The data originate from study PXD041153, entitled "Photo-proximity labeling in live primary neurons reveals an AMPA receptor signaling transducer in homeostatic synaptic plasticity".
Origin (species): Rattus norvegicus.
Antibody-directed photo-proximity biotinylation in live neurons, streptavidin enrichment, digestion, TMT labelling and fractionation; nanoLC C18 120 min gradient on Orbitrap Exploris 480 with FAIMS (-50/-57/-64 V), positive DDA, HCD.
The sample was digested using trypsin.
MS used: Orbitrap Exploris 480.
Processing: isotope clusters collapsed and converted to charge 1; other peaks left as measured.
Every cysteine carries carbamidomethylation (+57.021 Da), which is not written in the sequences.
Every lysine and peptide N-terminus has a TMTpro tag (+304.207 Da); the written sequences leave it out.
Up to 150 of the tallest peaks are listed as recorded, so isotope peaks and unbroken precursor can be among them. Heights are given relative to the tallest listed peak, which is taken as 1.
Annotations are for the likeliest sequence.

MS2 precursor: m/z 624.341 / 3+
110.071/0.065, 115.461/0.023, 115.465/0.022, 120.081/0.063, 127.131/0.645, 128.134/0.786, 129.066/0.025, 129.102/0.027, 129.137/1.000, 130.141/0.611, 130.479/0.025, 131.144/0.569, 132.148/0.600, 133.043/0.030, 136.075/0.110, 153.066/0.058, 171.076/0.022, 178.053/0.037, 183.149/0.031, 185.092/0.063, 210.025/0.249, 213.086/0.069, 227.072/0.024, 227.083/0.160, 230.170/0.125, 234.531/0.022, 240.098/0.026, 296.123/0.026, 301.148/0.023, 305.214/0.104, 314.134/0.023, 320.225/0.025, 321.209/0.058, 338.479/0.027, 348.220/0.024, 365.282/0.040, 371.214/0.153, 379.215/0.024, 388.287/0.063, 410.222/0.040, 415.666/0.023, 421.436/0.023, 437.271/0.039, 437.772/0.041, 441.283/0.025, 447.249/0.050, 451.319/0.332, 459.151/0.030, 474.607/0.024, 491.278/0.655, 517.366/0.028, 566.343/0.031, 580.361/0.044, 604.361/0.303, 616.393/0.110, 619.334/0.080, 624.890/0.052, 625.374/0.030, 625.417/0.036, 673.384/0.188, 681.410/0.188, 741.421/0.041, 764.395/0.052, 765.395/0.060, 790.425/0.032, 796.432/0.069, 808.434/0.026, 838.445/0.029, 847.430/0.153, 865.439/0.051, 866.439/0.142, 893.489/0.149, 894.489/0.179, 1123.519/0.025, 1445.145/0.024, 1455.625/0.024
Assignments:
reporter	127.131
reporter	128.134
reporter	129.137
reporter	130.141
reporter	131.144
reporter	132.148
immonium C(cam)	133.043
internal PD-CO	185.092
internal PD	213.086
internal PDT-H2O	296.123
cleaved tag	305.214
internal PDT	314.134
y5++	447.249
y1	451.319
b2	491.278
y2	580.361
b3	604.361
y3	681.410
b4	764.395
y4	796.432
b5-H2O	847.430
b5	865.439
y5	893.489
Candidate sequences:
* ADICTLPDTEK [99%]
Mods: only the fixed ones; Elemental formula: C68[13C]14H137N15[15N]4O27S; Theoretical neutral mass: 1870.0003 Da; Matched intensity: 69%; Cleavages seen: 9 of 10; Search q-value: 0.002; Organism: Bos taurus; Measured neutral mass: 1870.001 Da; Cleavage: one end was not made by the enzyme; Order not fixed by the main ion series: A1-D2